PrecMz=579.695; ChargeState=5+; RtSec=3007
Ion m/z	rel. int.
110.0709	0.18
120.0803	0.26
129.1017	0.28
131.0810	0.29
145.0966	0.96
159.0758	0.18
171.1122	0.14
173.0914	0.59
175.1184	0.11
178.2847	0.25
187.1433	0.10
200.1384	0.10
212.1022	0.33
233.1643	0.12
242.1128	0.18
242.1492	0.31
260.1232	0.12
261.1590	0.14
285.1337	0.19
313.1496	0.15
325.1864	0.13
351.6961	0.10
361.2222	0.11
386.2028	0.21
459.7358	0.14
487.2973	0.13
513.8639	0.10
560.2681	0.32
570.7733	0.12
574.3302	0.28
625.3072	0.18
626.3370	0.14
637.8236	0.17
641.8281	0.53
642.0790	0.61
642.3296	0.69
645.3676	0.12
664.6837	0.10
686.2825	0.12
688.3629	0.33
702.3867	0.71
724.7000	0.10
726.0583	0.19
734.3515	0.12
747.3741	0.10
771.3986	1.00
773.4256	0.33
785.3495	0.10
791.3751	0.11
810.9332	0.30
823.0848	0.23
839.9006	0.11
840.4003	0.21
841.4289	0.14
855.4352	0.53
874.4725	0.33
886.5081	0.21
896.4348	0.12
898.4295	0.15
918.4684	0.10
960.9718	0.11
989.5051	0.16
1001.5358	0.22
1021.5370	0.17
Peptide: TASAPNLAETEKETAEHLDLAGASSRPK
Certainty: 99%
Alternatives: none
Theoretical neutral mass: 2893.4417 Da; Explained intensity: 36%; Cleavages seen: 13 of 27; Source protein: Liprin-beta-1 (PPFIBP1, Q86W92); Protein positions: 538-565; Order taken from the database: T1-A2, A4-P5, N6-L7, A8-K12, E13-E16, H17-L18, S25-K28
Matched peaks:
Imm-H 110.0709
y1-H2O 129.1017
a2 145.0966
b2 173.0914
b3-H2O 242.1128
LAG internal 242.1492
b3 260.1232
b4-H2O 313.1496
PNL internal 325.1864
y7(2+) 351.6961
y4 487.2973
y5 574.3302
y12(2+) 626.3370
y6 645.3676
y7 702.3867
y21(3+) 747.3741
y8 773.4256
y23(3+) 823.0848
y16(2+) 841.4289
y9 886.5081
y10 1001.5358

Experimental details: The sample derives from Homo sapiens. Proteolytic enzyme: trypsin. Acquired on Orbitrap Fusion Lumos with HCD.